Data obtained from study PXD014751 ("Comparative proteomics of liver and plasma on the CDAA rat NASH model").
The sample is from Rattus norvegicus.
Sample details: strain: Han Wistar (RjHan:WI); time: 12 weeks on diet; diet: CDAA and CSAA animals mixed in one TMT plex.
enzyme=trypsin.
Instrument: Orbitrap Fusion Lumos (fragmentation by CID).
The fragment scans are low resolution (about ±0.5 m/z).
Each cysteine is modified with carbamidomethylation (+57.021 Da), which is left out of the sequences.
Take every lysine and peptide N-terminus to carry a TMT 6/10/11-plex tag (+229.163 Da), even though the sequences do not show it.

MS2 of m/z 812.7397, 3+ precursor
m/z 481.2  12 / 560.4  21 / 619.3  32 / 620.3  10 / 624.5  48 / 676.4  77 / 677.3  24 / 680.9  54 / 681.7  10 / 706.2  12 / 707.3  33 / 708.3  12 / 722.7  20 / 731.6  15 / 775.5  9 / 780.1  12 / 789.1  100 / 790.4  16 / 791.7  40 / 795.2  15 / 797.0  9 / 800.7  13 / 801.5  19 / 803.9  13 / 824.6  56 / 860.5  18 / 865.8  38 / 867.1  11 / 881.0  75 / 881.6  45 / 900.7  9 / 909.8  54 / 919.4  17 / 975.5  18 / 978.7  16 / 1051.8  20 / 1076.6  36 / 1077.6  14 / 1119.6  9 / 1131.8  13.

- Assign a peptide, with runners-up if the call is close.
  1) NHPEPSLDQLTDALGGNLCR (confident)

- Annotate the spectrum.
  y5 (619.3); y6 +G (676.4); y8 +AL (860.5); y9 +D (975.5); y10 +T (1076.6); y16++ (865.8); y18++ +PE (978.7); b2 +NH (481.2); b4 +PE (707.3); b8 (1119.6); b9++ +Q (624.5); b10++ +L (680.9); b11++ +T (731.6); b12++ +D (789.1); b13++ +A (824.6); b14++ +L (881.0); b15++ +G (909.8); b18++ +GNL (1051.8); b19++ +C (1131.8); b12-H2O++ (780.1); b15-H2O++ (900.7); b8++ or b3-H2O (560.4); y5 13C (620.3); y6 13C (677.3); b4 13C (708.3); y10 13C (1077.6)

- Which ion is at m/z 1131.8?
  Peak at m/z 1131.8, assigned b19++: the first 19 residues (NHPEPSLDQLTDALGGNLC), charge 2+.

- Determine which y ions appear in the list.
  y5, y6, y8, y9, y10, y16 and y18.

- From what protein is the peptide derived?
  Aldehyde oxidase 1 (Aox1, Q9Z0U5), residues 130 to 149.

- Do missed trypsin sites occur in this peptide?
  There are none.